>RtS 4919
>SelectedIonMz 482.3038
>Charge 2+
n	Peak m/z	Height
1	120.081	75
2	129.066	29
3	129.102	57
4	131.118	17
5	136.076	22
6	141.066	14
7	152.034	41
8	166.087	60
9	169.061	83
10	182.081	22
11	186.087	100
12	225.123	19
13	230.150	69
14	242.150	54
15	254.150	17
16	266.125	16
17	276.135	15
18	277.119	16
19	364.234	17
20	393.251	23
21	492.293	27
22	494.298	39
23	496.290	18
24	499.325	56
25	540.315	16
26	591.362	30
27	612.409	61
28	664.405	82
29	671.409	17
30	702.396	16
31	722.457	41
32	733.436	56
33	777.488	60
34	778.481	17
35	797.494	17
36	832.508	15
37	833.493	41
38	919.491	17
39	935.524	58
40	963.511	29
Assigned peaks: y4 at 496.290, y6 at 722.457, b2 at 242.150, b6 at 733.436, b7 at 832.508, y7-NH3 at 833.493, b2-NH3 at 225.123
Top candidate: IQILHQVL - 98%
Modifications: none
Chemical formula: C45H78N12O11
Theoretical neutral mass: 962.5913 Da
Error: +1.8 ppm
Share of listed intensity explained: 17%
Cleavages seen: 4 of 7
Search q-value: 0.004
Organism: Homo sapiens
Precursor neutral mass: 962.593 Da
Another precursor seems to contribute: GQLGITKVF, 2+, precursor 481.79. Ions: y1 at 166.087, b2 at 186.087, y3 at 393.251, y4 at 494.298, y6 at 664.405, y7 at 777.488, b8 at 797.494

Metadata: In terms of species, the sample is from Homo sapiens. Enzyme field: none; sample not digested. Data acquired on Orbitrap Ascend.